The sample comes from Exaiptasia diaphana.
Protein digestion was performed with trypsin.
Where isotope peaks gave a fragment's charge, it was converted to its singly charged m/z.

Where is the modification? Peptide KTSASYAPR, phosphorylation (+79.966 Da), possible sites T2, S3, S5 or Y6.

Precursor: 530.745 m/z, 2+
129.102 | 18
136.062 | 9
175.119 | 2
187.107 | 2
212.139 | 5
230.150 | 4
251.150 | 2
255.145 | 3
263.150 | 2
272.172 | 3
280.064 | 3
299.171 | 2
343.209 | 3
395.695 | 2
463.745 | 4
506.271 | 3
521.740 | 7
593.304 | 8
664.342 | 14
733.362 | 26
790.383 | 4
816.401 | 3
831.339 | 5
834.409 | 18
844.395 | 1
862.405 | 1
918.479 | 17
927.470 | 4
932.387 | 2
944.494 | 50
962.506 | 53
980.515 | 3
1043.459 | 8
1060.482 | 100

S3 is the modified position, so the peptide reads KTS[+79.9663]ASYAPR. What is seen for b2 at 230.150 and y7 at 831.339 fits S3 and does not fit T2. y5 at 593.304 and y6 at 664.342 can be matched with the modification on S3, but not with it on S5. On the basis of y4 at 506.271, y5 at 593.304 and y6 at 664.342, the site that fits is S3, not Y6.

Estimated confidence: near certain, 99%
Interpreted peaks: 175.119: y1; 272.172: y2; 343.209: y3; 506.271: y4; 593.304: y5; 664.342: y6; 831.339: y7; 932.387: y8; 230.150: b2; 255.145: y2-NH3; 733.362: y7-H3PO4; 834.409: y8-H3PO4; 212.139: b2-H2O; 299.171: b3-H3PO4; 521.740: p-H2O++; 1060.482: p